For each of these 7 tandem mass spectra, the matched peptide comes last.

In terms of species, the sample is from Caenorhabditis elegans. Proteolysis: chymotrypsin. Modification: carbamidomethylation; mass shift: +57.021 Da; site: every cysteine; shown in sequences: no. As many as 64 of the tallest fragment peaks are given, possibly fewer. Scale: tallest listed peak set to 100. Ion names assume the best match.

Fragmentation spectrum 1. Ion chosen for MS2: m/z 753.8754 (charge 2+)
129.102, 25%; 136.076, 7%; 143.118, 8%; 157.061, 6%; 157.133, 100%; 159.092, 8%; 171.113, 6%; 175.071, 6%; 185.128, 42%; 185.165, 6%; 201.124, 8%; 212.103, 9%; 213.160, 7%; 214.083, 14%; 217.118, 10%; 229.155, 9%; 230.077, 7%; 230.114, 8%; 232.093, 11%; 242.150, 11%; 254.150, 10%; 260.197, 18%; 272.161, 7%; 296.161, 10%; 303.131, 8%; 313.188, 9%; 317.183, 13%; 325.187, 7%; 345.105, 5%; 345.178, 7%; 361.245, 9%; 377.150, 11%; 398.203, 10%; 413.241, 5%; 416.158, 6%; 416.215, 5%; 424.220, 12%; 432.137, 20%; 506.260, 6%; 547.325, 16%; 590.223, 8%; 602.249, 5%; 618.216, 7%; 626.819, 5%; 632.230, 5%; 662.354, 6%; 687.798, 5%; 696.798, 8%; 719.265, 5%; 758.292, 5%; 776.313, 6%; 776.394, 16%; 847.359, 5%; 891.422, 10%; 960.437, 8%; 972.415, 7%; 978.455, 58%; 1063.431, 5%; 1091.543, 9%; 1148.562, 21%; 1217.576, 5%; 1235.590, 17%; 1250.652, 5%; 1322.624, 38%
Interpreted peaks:
y2 +KL: 260.197
y3 +T: 361.245
y4 +W: 547.325
y5 +D: 662.354
y6 +N: 776.394
y7 +D: 891.422
y8 +S: 978.455
y9 +I: 1091.543
y10 +G: 1148.562
y11 +S: 1235.590
y12 +S: 1322.624
b2 +AI: 185.128
b3 +S: 272.161
b5 +SG: 416.215
b10: 960.437
y11-H2O: 1217.576
b3-H2O: 254.150
b5-H2O: 398.203
a2: 157.133
GI-CO internal: 143.118
SS-H2O internal: 157.061
GI internal: 171.113
SS internal: 175.071
IS internal: 201.124
SSG-H2O internal: 214.083
DN internal: 230.077
SSG internal: 232.093
DND internal: 345.105
ISSG internal: 345.178
NDW internal: 416.158
SDND internal: 432.137
imm(W): 159.092
Candidate: AISSGISDNDWTKL
Assignment confidence: 0.99
Protein's organism: Caenorhabditis elegans
Precursor neutral mass: 1505.736 Da
Stretches of unproven order: A1-I2, K13-L14

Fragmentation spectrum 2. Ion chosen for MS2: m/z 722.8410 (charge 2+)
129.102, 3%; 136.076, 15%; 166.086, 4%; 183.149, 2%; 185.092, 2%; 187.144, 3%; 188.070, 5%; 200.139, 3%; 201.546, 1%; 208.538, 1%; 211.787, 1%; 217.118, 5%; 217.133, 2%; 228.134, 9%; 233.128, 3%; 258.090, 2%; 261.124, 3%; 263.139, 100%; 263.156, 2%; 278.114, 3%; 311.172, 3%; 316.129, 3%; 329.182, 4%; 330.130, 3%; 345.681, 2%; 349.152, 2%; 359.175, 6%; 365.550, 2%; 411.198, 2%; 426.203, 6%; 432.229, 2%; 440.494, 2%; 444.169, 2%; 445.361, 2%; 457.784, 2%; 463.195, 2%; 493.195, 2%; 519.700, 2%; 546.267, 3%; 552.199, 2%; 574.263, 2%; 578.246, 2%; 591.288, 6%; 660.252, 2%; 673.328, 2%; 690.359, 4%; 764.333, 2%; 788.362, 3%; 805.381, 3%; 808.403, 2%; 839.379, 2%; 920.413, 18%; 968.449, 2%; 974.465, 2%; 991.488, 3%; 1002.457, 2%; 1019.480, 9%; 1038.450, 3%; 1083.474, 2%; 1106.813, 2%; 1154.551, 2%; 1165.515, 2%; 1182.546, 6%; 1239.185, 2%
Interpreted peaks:
y1 +F: 166.086
y2 +P: 263.139
y3 +Y: 426.203
b5: 591.288
b6 +V: 690.359
b6(2+): 345.681
b7 +D: 805.381
b8 +D: 920.413
b9 +V: 1019.480
b10 +Y: 1182.546
b4-NH3: 411.198
b5-NH3: 574.263
b6-NH3: 673.328
b7-NH3: 788.362
b9-NH3: 1002.457
b10-NH3: 1165.515
a9: 991.488
a10: 1154.551
YP-CO internal: 233.128
YP internal: 261.124
NY internal: 278.114
VDD internal: 330.130
ANY internal: 349.152
NANY internal: 463.195
YVDD internal: 493.195
imm(Y): 136.076
Candidate: KNANYVDDVYPF
Assignment confidence: 0.99
Protein's organism: Caenorhabditis elegans
Precursor neutral mass: 1443.667 Da
Stretches of unproven order: K1-Y5

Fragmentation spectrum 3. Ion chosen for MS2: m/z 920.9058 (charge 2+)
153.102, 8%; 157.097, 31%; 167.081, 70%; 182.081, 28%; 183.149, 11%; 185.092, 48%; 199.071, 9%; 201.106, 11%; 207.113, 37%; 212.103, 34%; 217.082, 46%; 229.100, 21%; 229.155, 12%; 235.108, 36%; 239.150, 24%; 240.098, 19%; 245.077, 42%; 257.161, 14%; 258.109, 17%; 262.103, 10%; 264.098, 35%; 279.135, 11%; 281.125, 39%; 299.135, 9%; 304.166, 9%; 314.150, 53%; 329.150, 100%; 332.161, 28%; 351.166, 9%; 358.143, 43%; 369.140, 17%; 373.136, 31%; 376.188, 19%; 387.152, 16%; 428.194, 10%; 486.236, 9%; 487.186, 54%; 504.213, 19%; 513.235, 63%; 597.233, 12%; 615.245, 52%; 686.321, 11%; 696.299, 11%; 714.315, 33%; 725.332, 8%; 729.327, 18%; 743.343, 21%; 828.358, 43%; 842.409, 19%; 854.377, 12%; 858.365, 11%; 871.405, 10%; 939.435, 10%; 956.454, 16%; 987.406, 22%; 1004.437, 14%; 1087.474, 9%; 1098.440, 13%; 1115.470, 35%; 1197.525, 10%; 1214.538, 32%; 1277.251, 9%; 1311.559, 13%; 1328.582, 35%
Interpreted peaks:
y1 +Y: 182.081
y2 +F: 329.150
y4 +PS: 513.235
b2 +DE: 245.077
b3 +Q: 373.136
b6 +KPM: 729.327
b7 +E: 858.365
b8 +E: 987.406
b9 +Q: 1115.470
b10 +V: 1214.538
b11 +N: 1328.582
b9-NH3: 1098.440
b11-NH3: 1311.559
a2: 217.082
a9: 1087.474
NPS-H2O internal: 281.125
NPS internal: 299.135
PSF-H2O internal: 314.150
PSF internal: 332.161
PME internal: 358.143
EEQ-H2O internal: 369.140
EEQ internal: 387.152
KPME internal: 486.236
PMEE internal: 487.186
PMEEQ internal: 615.245
PMEEQV internal: 714.315
Candidate: DEQKPMEEQVNPSFY
Assignment confidence: 0.99
Protein's organism: Caenorhabditis elegans
Precursor neutral mass: 1839.797 Da
Stretches of unproven order: D1-E2, K4-M6, P12-S13

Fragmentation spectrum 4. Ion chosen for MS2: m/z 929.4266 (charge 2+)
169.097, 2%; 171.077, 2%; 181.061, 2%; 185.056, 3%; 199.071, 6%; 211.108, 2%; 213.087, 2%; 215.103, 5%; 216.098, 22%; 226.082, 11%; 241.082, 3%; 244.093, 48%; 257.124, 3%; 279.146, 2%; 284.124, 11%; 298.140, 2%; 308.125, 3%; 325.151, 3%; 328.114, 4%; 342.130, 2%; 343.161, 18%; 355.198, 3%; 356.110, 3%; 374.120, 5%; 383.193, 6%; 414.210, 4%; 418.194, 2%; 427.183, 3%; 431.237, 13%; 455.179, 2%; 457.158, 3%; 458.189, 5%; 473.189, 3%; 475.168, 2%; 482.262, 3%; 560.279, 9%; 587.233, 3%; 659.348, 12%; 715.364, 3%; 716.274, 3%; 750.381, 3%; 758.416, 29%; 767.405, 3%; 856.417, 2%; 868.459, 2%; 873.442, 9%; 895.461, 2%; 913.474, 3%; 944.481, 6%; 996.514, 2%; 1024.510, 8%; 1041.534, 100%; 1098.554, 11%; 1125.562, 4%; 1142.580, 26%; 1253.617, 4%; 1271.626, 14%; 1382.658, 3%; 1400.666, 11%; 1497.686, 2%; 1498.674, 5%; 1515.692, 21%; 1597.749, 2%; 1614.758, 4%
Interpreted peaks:
y3 +RQQ: 431.237
y4 +E: 560.279
y5 +V: 659.348
y6 +V: 758.416
y7 +D: 873.442
y8 +A: 944.481
y9 +P: 1041.534
y10 +T: 1142.580
y11 +E: 1271.626
y12 +E: 1400.666
y13 +D: 1515.692
y14 +V: 1614.758
b2 +NE: 244.093
b3 +V: 343.161
b4 +D: 458.189
b5 +E: 587.233
b6 +E: 716.274
y2-H2O: 257.124
y3-NH3: 414.210
y7-NH3: 856.417
y9-NH3: 1024.510
y10-NH3: 1125.562
y11-H2O: 1253.617
y12-H2O: 1382.658
y13-H2O: 1497.686
y13-NH3: 1498.674
y14-NH3: 1597.749
b2-H2O: 226.082
b3-H2O: 325.151
a2: 216.098
PA internal: 169.097
VD internal: 215.103
PAD internal: 284.124
DEE-H2O internal: 356.110
DEE internal: 374.120
PADV internal: 383.193
EVDE internal: 473.189
DEET internal: 475.168
PADVV internal: 482.262
Candidate: NEVDEETPADVVERQQ
Assignment confidence: 0.99
Protein's organism: Caenorhabditis elegans
Precursor neutral mass: 1856.839 Da
Stretches of unproven order: N1-E2, R14-Q16

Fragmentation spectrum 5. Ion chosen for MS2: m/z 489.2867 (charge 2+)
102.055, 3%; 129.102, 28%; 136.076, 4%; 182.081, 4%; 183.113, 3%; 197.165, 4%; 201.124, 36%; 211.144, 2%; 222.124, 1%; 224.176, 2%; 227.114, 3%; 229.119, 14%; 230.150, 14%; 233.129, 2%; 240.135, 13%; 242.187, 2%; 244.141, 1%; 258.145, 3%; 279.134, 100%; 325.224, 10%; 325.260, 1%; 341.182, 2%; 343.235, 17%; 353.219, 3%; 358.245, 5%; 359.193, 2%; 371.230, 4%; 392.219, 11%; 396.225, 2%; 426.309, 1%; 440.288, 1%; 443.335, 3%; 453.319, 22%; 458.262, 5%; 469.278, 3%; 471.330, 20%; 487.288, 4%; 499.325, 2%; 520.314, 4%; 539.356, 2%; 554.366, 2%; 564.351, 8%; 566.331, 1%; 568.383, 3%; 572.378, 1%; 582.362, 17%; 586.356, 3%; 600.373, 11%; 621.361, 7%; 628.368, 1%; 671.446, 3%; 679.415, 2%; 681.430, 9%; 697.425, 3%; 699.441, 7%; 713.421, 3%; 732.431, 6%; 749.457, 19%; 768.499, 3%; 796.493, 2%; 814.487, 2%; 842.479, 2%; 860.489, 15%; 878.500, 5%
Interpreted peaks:
y1 +Y: 182.081
y2 +P: 279.134
y3 +L: 392.219
y4 +K: 520.314
y5 +T: 621.361
y6 +K: 749.457
y7 +E: 878.500
b2 +VE: 229.119
b4 +KT: 458.262
b5 +K: 586.356
b6 +L: 699.441
b7 +P: 796.493
y6-NH3: 732.431
y7-H2O: 860.489
b6-H2O: 681.430
a2: 201.124
a6: 671.446
a7: 768.499
LP internal: 211.144
KT internal: 230.150
EK-H2O internal: 240.135
KL internal: 242.187
EK internal: 258.145
TKL-H2O internal: 325.224
EKT-H2O internal: 341.182
TKL internal: 343.235
KTK internal: 358.245
EKT internal: 359.193
TKLP internal: 440.288
KTKL internal: 471.330
EKTK internal: 487.288
imm(E): 102.055
imm(Y): 136.076
Candidate: VEKTKLPY
Assignment confidence: 0.99
Protein's organism: Caenorhabditis elegans
Precursor neutral mass: 976.559 Da
Stretches of unproven order: none

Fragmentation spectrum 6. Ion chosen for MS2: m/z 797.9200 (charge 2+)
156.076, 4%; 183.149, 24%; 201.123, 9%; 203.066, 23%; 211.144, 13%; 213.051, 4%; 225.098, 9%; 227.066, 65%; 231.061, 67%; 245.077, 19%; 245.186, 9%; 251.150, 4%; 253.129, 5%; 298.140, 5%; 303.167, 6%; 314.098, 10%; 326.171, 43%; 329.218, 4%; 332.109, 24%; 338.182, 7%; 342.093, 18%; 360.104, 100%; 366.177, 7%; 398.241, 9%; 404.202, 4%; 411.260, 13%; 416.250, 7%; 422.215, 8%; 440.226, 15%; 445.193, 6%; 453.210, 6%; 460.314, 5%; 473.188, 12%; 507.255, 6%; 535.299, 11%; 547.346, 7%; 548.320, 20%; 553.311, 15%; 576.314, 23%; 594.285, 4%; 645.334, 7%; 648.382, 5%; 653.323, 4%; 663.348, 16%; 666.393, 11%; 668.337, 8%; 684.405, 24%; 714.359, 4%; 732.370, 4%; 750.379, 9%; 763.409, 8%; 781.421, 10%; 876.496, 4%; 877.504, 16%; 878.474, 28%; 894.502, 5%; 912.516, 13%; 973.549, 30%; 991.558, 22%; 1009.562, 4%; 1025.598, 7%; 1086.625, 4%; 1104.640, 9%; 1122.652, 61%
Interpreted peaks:
y2 +LL: 245.186
y4 +SK: 460.314
y5 +S: 547.346
y6 +H: 684.405
y8 +DI: 912.516
y9 +I: 1025.598
y10 +P: 1122.652
b2 +[Acetyl]-SD: 245.077
b3 +D: 360.104
b4 +L: 473.188
b13(2+): 732.370
y6-H2O: 666.393
y8-H2O: 894.502
y10-H2O: 1104.640
y10-NH3(2+): 553.311
b2-H2O: 227.066
b3-H2O: 342.093
a3: 332.109
a4: 445.193
LP-CO internal: 183.149
DD-CO internal: 203.066
LP internal: 211.144
HS internal: 225.098
DD internal: 231.061
IH internal: 251.150
SSK internal: 303.167
DLP internal: 326.171
SKL internal: 329.218
IHS internal: 338.182
DIH internal: 366.177
SSKL internal: 416.250
HSSK internal: 440.226
DIHS internal: 453.210
PIDIH internal: 576.314
PIDIHS internal: 663.348
Candidate: [Acetyl]-SDDLPIDIHSSKLL
Assignment confidence: 0.99
Protein's organism: Caenorhabditis elegans
Precursor neutral mass: 1593.825 Da
Stretches of unproven order: S1-D2, D7-I8, S11-K12

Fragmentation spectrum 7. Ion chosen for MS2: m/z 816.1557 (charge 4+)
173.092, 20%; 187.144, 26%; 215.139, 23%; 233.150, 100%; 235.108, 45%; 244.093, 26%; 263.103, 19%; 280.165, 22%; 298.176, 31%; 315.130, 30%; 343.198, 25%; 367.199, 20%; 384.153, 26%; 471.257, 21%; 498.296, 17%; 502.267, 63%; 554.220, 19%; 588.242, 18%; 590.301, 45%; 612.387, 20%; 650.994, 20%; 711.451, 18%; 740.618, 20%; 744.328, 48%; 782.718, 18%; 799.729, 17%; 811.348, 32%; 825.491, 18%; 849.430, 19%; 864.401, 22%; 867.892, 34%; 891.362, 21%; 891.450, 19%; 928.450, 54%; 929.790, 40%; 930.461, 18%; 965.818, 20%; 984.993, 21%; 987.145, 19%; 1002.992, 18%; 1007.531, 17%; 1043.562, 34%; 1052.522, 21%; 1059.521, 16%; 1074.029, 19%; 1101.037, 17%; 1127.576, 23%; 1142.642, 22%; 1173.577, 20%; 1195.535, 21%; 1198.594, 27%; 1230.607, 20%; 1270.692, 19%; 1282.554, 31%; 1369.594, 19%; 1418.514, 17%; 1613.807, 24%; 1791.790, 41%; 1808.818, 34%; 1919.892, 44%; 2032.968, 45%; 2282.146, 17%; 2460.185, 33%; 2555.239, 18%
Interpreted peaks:
y2 +TL: 233.150
b7: 744.328
b8 +M[Oxidation]: 891.362
b10(2+) +SE: 554.220
b14(2+): 811.348
b15(2+) +I: 867.892
b16 +G: 1791.790
b17 +K: 1919.892
b18 +I: 2032.968
b21(2+) +IAE: 1173.577
b21(3+): 782.718
b22 +N: 2460.185
b22(2+): 1230.607
b24(3+) +LV: 891.450
b25(3+) +D: 929.790
y2-H2O: 215.139
y4-H2O: 343.198
b5-NH3(2+): 235.108
b21-CH4SO: 2282.146
b23-H2O: 2555.239
GGE internal: 244.093
AEN internal: 315.130
Candidate: RQSGGEEM[Oxidation]SETEQRIGKIIAENLVDNGATL
Assignment confidence: 0.90
Protein's organism: Caenorhabditis elegans
Precursor neutral mass: 3260.594 Da
Stretches of unproven order: R1-E7, S9-E10, T11-R14, I19-E21, L23-V24, N26-A28, T29-L30